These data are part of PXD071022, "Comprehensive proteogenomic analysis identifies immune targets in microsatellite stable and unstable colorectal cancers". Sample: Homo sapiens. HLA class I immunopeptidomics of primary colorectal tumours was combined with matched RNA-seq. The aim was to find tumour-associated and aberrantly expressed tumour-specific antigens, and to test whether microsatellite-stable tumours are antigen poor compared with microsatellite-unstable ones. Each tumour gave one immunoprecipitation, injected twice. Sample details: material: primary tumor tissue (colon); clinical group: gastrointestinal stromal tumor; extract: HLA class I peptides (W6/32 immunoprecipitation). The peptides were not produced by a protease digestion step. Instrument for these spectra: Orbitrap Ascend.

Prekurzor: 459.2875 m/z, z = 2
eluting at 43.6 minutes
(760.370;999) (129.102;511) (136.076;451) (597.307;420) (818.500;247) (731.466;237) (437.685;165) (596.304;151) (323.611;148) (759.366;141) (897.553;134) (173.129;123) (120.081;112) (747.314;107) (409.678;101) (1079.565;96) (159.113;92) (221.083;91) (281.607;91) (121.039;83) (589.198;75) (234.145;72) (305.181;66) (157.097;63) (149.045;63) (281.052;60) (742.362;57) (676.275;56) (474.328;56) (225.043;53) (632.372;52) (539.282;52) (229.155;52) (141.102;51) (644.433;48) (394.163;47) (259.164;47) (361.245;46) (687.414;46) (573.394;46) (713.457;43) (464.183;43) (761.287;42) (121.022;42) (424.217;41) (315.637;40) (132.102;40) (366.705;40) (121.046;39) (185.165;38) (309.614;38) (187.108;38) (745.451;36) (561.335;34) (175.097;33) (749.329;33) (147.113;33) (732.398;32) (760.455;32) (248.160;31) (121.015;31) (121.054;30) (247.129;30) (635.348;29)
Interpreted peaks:
y1-H2O	129.102
y1	147.113
a2	159.113
b2	187.108
y4-NH3++	229.155
y2	248.160
y3	361.245
y4	474.328
y5	573.394
y6	644.433
y7-H2O	713.457
y7	731.466
y8	818.500
Potential peptides:
  VSSAVILTK 0.90
Elemental formula: C41H76N10O13; Calculated mass: 916.5593 Da; Error: +1.2 ppm; Protein: Sodium/bile acid cotransporter 7 (SLC10A7, Q0GE19); Location: 118-126; Species: Homo sapiens; Observed mass: 916.560 Da
Probably mixed in: GVYGSFASK (2+), giving b2 157.097, y2 234.145, y3 305.181, y5 539.282, y6 596.304, y7 759.366